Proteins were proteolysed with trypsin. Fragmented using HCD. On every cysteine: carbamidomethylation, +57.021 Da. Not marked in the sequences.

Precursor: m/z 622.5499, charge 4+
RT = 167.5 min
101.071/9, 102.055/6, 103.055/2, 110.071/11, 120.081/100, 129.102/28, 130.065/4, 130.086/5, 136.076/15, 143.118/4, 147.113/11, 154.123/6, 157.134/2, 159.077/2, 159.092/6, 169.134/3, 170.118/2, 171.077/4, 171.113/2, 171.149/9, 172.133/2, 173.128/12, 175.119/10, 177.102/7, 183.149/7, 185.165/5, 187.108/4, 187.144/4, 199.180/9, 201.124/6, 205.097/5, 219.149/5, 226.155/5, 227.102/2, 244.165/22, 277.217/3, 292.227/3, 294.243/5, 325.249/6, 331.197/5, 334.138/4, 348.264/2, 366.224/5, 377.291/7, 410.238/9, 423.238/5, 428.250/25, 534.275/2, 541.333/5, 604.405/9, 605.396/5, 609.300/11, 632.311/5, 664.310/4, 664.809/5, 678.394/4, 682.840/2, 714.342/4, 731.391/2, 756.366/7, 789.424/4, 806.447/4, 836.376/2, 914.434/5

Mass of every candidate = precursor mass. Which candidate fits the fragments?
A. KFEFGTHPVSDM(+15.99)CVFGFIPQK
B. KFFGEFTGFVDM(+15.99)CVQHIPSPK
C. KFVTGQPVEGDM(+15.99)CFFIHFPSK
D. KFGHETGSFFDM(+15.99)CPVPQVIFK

KFFGEFTGFVDM(+15.99)CVQHIPSPK, candidate B. Matched fragment ions of the b and y series: 2 for A, 12 for B, 2 for C and 2 for D.

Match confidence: high
Fragment matches:
  101.071 imm(Q)
  102.055 imm(E)
  110.071 imm(H)
  120.081 imm(F)
  129.102 y1-H2O
  130.086 y1-NH3
  147.113 y1
  159.077 internal TG
  177.102 internal FG-CO
  205.097 internal FG
  226.155 y2-H2O
  244.165 y2
  331.197 y3
  334.138 internal FGE
  410.238 y4-H2O
  423.238 b3
  428.250 y4
  541.333 y5
  609.300 b5
  632.311 y11-CH4SO(2+)
  664.310 y11(2+)
  664.809 y11(2+) M+1
  678.394 y6
  756.366 b6
  789.424 y7-NH3
  806.447 y7
  914.434 b8